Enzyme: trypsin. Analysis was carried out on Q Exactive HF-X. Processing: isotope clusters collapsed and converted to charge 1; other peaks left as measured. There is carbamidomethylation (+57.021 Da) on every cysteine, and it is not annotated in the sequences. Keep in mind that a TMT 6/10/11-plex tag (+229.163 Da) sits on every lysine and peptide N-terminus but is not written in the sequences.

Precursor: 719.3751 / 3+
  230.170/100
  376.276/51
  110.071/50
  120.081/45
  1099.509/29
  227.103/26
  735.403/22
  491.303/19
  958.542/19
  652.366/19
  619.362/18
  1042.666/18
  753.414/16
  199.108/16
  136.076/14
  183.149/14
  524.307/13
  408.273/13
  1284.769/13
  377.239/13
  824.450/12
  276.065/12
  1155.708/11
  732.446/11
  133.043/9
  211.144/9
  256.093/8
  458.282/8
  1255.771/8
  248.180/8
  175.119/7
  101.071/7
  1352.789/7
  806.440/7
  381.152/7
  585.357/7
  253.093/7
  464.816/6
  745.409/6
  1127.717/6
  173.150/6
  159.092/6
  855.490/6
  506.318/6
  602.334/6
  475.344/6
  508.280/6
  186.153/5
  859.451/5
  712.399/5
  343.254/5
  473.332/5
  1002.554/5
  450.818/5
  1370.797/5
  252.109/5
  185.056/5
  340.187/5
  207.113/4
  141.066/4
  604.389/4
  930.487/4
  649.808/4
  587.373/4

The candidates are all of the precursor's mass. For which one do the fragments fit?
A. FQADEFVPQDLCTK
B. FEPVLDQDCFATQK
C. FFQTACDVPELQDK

C
Matched b and y ions per candidate: 2 for A, 2 for B and 11 for C.

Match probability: 99%
Fragment annotation: immonium Q at 101.07, immonium F at 120.08, immonium C(cam) at 133.04, tag ion at 230.17, internal PEL at 340.19, y1 at 376.28, b1 at 377.24, y2 at 491.30, b2 at 524.31, y3-NH3 at 602.33, y3 at 619.36, b3 at 652.37, y4 at 732.45, b4-H2O at 735.40, b4 at 753.41, b5-H2O at 806.44, b5 at 824.45, y6 at 958.54, b7 at 1099.51